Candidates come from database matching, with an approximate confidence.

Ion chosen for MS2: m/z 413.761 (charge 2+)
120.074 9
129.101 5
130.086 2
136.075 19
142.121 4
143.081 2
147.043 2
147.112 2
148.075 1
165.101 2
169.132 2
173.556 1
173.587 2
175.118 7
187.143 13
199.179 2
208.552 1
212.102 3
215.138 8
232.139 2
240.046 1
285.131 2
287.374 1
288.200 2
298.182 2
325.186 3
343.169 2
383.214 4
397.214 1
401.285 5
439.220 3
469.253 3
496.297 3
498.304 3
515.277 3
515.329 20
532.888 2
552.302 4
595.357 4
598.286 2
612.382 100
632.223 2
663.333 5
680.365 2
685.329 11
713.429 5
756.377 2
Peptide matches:
#1 ITPNILR, probability 0.99
Molecular formula: C37H67N11O10
Calculated monoisotopic mass: 825.5072 Da
Matched intensity: 62%
Peak identities: y5 at 612.382, y4 at 515.329, a2 at 187.143, b2 at 215.138, y1 at 175.118, y3 at 401.285, y6 at 713.429, y5-NH3 at 595.357, int PN at 212.102, int PNI at 325.186, y4-NH3 at 498.304, y2 at 288.200, y5-NH3++ at 298.182

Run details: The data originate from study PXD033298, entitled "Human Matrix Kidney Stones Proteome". The sample was obtained from Homo sapiens. Proteomic characterisation of human kidney matrix stones to describe their protein composition. Three stones from patients with nephrolithiasis were each analysed in up to three technical replicate LC-MS/MS runs, without a comparison group. Recorded for this sample: material: kidney matrix stone; clinical group: nephrolithiasis; extract: guanidine HCl/EDTA protein extract, tryptic digest. Cleaved with trypsin. Instrument: Orbitrap Fusion.